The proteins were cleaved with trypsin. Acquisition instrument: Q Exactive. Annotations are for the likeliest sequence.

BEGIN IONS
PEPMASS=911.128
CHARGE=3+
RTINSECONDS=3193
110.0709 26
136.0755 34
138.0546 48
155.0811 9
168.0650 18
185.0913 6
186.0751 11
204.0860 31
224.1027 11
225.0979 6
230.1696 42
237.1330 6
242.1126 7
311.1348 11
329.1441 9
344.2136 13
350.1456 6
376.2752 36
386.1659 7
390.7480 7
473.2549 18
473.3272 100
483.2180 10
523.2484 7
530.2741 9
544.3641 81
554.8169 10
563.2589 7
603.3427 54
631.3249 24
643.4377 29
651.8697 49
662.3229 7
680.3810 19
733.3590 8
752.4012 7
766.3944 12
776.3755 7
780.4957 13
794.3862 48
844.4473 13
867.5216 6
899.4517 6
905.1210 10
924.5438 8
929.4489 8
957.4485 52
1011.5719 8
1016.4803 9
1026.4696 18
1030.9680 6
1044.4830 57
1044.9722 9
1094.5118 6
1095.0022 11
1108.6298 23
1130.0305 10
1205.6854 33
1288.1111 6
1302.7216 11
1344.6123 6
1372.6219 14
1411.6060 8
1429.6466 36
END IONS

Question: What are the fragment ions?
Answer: 376.2752 (y1 +K[TMT6plex]) | 473.3272 (y2 +P) | 544.3641 (y3 +A) | 643.4377 (y4 +V) | 780.4957 (y5 +H) | 390.7480 (y5++) | 867.5216 (y6 +S) | 924.5438 (y7 +G) | 1011.5719 (y8 +S) | 1108.6298 (y9 +P) | 554.8169 (y9++) | 1205.6854 (y10 +P) | 603.3427 (y10++) | 1302.7216 (y11 +P) | 651.8697 (y11++) | 680.3810 (y12++ +G) | 752.4012 (y14++ +GS) | 844.4473 (y16++ +PS) | 344.2136 (b1 +[TMT6plex]-N) | 473.2549 (b2 +E) | 530.2741 (b3 +G) | 631.3249 (b4 +T) | 794.3862 (b5 +Y) | 957.4485 (b6 +Y) | 1044.4830 (b7 +S) | 1372.6219 (b11) | 1429.6466 (b12 +G) | 1044.9722 (b19++) | 1094.5118 (b20++ +V) | 1130.0305 (b21++ +A) | 776.3755 (b5-H2O) | 1026.4696 (b7-H2O) | 766.3944 (a5) | 929.4489 (a6) | 1016.4803 (a7) | 905.1210 (prec-H2O+++) | 155.0811 (int GP) | 185.0913 (int SP) | 224.1027 (int PSG-H2O) | 225.0979 (int SH) | 237.1330 (int HV) | 242.1126 (int PSG) | 329.1441 (int SPSG) | 386.1659 (int PSGSG) | 483.2180 (int PSGSGP) | 523.2484 (int PPPSGS) | 563.2589 (int PPSGSH) | 110.0709 (imm H) | 136.0755 (imm Y) | 230.1696 (cleaved tag)

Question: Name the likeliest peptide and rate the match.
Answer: [TMT6plex]-NEGTYYSPSGSGPPPSGSHVAPK[TMT6plex] (almost certain)

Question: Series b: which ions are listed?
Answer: b1, b2, b3, b4, b5, b6, b7, b11, b12, b19, b20 and b21.

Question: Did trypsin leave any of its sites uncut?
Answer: Zero.

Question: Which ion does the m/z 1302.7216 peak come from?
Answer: The annotation at m/z 1302.7216 is y11, which stands for the last 11 residues (PPPSGSHVAPK), charge 1+.

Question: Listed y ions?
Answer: y1, y2, y3, y4, y5, y6, y7, y8, y9, y10, y11, y12, y14 and y16.